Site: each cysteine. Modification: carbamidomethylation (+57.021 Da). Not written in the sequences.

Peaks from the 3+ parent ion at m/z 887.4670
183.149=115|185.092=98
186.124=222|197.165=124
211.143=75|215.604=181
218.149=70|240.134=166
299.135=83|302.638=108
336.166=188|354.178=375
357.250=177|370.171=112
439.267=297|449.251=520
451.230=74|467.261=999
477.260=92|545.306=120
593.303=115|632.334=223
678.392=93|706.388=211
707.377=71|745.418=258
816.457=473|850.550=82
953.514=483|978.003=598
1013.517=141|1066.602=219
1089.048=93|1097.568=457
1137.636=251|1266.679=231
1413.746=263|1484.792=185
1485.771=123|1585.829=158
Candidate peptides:
1. AN[Ammonia-loss]GKLPAAPSNATAFEALHALSGELAR, 70%
2. anything else, 30%
Observed mass: 2659.379 Da
Matched peaks: 545.31 y(5), 632.33 y(6), 745.42 y(7), 816.46 y(8), 953.51 y(9), 477.26 y(9)²⁺, 1066.60 y(10), 1137.64 y(11), 1266.68 y(12), 1413.75 y(13), 707.38 y(13)²⁺, 1484.79 y(14), 1585.83 y(15), 978.00 y(19)²⁺, 1013.52 y(20)²⁺, 1097.57 y(22)²⁺, 354.18 b(4), 467.26 b(5), 706.39 b(8), 1089.05 y(22)-NH3²⁺, 336.17 b(4)-H2O, 449.25 b(5)-H2O, 439.27 a(5), 678.39 a(8), 183.15 internal LP-CO, 185.09 internal PS, 186.12 internal GK, 211.14 internal LP, 240.13 internal PAA, 299.14 internal PSN, 370.17 internal APSN, 451.23 internal EALH

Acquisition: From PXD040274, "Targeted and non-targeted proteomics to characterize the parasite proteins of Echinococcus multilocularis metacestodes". The sample was obtained from Echinococcus multilocularis. The proteins were cleaved with trypsin. Fragment ions were generated by HCD.